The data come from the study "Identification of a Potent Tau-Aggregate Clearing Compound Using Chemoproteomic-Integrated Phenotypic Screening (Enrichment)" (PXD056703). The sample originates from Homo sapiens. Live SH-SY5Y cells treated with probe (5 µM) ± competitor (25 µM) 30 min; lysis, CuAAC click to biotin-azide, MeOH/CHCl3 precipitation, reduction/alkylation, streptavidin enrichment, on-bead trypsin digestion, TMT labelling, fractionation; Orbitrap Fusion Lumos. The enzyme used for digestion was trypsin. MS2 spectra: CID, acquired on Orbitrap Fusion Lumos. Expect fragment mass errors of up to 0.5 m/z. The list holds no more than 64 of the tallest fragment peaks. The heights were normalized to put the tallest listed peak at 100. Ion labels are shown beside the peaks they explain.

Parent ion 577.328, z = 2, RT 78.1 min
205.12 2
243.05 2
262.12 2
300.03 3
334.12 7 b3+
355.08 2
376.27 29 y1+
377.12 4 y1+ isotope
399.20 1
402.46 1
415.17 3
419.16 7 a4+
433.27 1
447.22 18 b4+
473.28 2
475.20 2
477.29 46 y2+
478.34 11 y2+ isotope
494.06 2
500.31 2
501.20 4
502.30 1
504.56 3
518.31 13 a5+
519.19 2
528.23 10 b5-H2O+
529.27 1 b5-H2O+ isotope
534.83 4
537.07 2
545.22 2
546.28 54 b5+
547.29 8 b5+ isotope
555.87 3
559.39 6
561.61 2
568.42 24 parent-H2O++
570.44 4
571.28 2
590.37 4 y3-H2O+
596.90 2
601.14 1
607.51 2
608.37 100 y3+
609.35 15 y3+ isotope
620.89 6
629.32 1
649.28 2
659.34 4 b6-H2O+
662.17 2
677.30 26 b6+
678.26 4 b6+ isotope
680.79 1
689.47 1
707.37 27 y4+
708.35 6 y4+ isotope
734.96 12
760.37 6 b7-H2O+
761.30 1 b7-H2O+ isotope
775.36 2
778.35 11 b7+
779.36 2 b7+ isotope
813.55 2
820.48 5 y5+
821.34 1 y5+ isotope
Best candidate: FGELVMTK[TMT6plex]
Probability correct: 99%
Competing matches: none in contention
PTMs: a TMT 6/10/11-plex tag on K8; Calculated monoisotopic mass: 1152.6416 Da; Species: Homo sapiens; Precursor neutral mass: 1152.641 Da; Order not fixed by the main ion series: F1-E3